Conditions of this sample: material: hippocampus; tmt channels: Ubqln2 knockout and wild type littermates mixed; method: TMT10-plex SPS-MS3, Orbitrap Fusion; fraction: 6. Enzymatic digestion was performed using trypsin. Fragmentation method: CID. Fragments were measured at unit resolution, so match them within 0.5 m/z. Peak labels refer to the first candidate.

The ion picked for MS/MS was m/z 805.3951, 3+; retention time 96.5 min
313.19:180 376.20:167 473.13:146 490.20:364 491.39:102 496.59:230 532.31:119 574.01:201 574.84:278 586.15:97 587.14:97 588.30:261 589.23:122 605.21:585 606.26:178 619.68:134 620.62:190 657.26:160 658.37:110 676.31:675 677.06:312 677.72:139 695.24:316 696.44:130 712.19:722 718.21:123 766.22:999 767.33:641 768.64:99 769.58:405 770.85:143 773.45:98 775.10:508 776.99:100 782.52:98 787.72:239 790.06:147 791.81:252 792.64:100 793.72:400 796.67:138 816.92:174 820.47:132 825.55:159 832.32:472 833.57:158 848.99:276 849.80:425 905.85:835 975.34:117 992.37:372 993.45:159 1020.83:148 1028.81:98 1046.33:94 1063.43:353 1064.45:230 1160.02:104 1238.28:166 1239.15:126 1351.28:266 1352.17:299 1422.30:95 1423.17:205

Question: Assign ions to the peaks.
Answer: 766.22: b5; 905.85: b16++; 712.19: b12++; 676.31: b11++; 767.33: b5 M+1; 605.21: y3; 832.32: y6; 992.37: y7; 490.20: y2; 1063.43: y8; 695.24: b4; 848.99: b15++; 791.81: b13++; 1064.45: y8 M+1; 496.59: y7++; 606.26: y3 M+1; 376.20: y1; 1238.28: b10; 993.45: y7 M+1; 473.13: y2-NH3; 619.68: b10++; 820.47: b14++; 1239.15: b10 M+1; 718.21: y4; 532.31: y8++ or b3; 975.34: y7-NH3; 491.39: y2 M+1

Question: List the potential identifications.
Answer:
- [+229.1629]-AC[+57.0215]AYAPSGC[+57.0215]AIAC[+57.0215]GGLDNK[+229.1629]: 99%